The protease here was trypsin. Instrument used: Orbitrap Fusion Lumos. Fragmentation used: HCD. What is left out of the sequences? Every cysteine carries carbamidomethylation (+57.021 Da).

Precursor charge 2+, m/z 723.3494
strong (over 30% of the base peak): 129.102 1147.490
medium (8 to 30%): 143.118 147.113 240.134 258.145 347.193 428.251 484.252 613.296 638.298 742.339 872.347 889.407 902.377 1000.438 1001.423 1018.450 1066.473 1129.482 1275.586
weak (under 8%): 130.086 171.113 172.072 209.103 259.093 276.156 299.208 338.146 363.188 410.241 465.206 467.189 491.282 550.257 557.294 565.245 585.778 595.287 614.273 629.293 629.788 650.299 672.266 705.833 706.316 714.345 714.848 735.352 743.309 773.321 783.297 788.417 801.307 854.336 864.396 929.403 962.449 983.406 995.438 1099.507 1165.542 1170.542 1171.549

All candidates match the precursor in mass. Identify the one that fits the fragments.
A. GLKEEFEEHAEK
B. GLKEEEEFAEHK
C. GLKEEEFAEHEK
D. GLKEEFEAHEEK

Answer: A (GLKEEFEEHAEK).

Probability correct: 99%
What each peak is: y1-H2O at 129.102, y1-NH3 at 130.086, a2 at 143.118, y1 at 147.113, b2 at 171.113, internal-HA at 209.103, y2-H2O at 258.145, internal-EE at 259.093, y2 at 276.156, b3 at 299.208, internal-EHA at 338.146, y3 at 347.193, b4-H2O at 410.241, b4 at 428.251, internal-EEHA at 467.189, y4 at 484.252, b9++ at 550.257, b5 at 557.294, y9-H2O++ at 565.245, b10++ at 585.778, y5-H2O at 595.287, y5 at 613.296, y10-H2O++ at 629.293, y10-NH3++ at 629.788, y10++ at 638.298, b11++ at 650.299, precursor-H2O++ at 714.345, precursor-H2O++ M+1 at 714.848, y6 at 742.339, y7 at 889.407, b8 at 962.449, y8-H2O at 1000.438, y8-NH3 at 1001.423, y8 at 1018.450, b9 at 1099.507, y9-H2O at 1129.482, y9 at 1147.490, b10 at 1170.542, b10 M+1 at 1171.549, y10 at 1275.586